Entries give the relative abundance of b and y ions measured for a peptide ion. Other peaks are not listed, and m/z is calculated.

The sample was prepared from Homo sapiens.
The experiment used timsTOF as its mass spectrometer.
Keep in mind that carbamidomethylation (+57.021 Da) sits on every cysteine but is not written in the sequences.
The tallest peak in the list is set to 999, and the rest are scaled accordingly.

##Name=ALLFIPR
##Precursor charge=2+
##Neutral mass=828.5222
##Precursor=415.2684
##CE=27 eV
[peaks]
> 645.408:999 <y5>
> 385.256:616 <y3>
> 532.324:600 <y4>
> 272.172:313 <y2>
> 758.492:134 <y6>
$$$$

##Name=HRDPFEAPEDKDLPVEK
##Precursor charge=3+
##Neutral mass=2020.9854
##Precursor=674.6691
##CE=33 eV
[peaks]
> 253.627:999 <b4^2>
> 620.825:769 <y11^2>
> 427.201:709 <b7^2>
> 853.395:709 <b7>
> 1169.605:659 <y10>
> 585.361:649 <y5>
> 938.447:430 <b16^2>
> 1072.552:430 <y9>
> 472.277:320 <y4>
$$$$

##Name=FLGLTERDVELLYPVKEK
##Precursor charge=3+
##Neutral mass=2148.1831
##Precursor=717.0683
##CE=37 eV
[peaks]
> 945.023:999 <y16^2>
> 937.525:731 <b16^2>
> 637.343:573 <b11^2>
> 404.250:436 <y3>
> 859.970:436 <y14^2>
> 580.801:415 <b10^2>
> 600.372:400 <y5>
> 876.519:400 <y7>
> 466.745:358 <b8^2>
> 763.435:300 <y6>
> 1001.565:284 <y17^2>
> 809.446:279 <y13^2>
> 661.356:247 <b6>
> 1160.595:216 <b10>
> 989.603:205 <y8>
> 318.181:179 <b3>
$$$$